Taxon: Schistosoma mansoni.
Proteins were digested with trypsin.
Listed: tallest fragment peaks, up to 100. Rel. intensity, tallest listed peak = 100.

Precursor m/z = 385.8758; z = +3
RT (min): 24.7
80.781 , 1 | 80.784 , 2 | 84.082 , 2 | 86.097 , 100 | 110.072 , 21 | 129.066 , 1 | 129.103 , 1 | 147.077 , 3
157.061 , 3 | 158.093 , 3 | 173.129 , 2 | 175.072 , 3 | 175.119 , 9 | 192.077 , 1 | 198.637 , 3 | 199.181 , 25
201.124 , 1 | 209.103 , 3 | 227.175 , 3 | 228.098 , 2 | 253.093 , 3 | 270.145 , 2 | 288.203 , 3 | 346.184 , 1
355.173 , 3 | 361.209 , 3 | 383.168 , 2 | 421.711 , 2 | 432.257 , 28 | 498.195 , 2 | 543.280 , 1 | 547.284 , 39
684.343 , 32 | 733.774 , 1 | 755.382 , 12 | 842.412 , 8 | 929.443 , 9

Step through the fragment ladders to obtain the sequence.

Neutral mass 1154.606 Da (precursor m/z 385.8758, 3+).

The y series is read from the C-terminus and starts from water plus a proton (19.018):
y1 175.119: +156.101 = R
y2 288.203: +113.084 = L/I
y4 432.257: +144.054 = a gap that could be G + S
y5 547.284: +115.027 = D
y6 684.343: +137.059 = H
y7 755.382: +71.039 = A
y8 842.412: +87.030 = S
y9 929.443: +87.031 = S
From the last y ion to the whole peptide (MH+): 226.17 = a gap consistent with L/I + L/I

Putting the steps together: [226.17 Da]SSAHD[144.054 Da]LR. This is not a full sequence. Read L as L or I.

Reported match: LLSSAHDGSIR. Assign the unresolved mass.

LL weighs 226.168, for the gap of 226.17.
GS weighs 144.053, for the gap of 144.054.
Calculated mass 1154.604 Da; observed 1154.606 Da.

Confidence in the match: 99%
Labelled peaks:
86.097: imm(L/I)
547.284: y_5
684.343: y_6
432.257: y_4
199.181: a_2
110.072: imm(H)
755.382: y_7
929.443: y_9
175.119: y_1
842.412: y_8
147.077: SS-28 internal
157.061: SS-18 internal
209.103: AH internal
253.093: HD internal
175.072: SS internal
288.203: y_2
227.175: b_2
158.093: y_1-17
383.168: SSAH internal
173.129: LS-28 internal
421.711: y_8^2+
201.124: LS internal